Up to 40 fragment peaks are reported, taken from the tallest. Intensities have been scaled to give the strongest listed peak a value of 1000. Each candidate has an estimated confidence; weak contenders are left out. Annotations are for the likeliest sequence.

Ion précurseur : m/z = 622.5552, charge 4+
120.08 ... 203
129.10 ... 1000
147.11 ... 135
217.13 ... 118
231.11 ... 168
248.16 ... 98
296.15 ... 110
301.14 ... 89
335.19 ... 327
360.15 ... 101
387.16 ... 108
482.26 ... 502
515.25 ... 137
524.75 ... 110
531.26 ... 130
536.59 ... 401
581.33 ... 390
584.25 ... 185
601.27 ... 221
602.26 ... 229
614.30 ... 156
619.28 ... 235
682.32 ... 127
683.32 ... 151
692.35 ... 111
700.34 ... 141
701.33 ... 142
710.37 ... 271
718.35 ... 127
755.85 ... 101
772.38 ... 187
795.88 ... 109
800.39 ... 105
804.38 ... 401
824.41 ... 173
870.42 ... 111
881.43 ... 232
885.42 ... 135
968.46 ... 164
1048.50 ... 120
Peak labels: y1 +K (147.11) | y2 +T (248.16) | y3 +S (335.19) | y4 +F (482.26) | y5 +V (581.33) | y6 +E (710.37) | y7 +N (824.41) | y8 +G (881.43) | y9 +S (968.46) | y12^2 +AST (614.30) | y15^2 +EKD (800.39) | y17^2 +VA (885.42) | b5 (619.28) | b6 +V (718.35) | y1-H2O (129.10) | y6-H2O (692.35) | b3-NH3 (387.16) | b5-H2O (601.27) | b5-NH3 (602.26) | b6-H2O (700.34) | b6-NH3 (701.33) | imm F (120.08)
ID: QFQNTVVAEKDASTSGNEVFSTK (high, 99%)
Modified residues: none; Mass error: -0.3 ppm; Matched intensity: 65%; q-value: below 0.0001; Protein match: Activator of Hsp90 ATPase AHSA1-like N-terminal domain-containing protein (ahsa-1, Q93168); Position in protein: 189-211; Species: Caenorhabditis elegans; Observed mass: 2486.192 Da

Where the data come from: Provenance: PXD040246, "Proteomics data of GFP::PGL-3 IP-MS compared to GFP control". The sample under study is from Caenorhabditis elegans. Proteins were proteolysed with trypsin. The peptide ions were fragmented by HCD; the mass spectrometer was Orbitrap Exploris 480.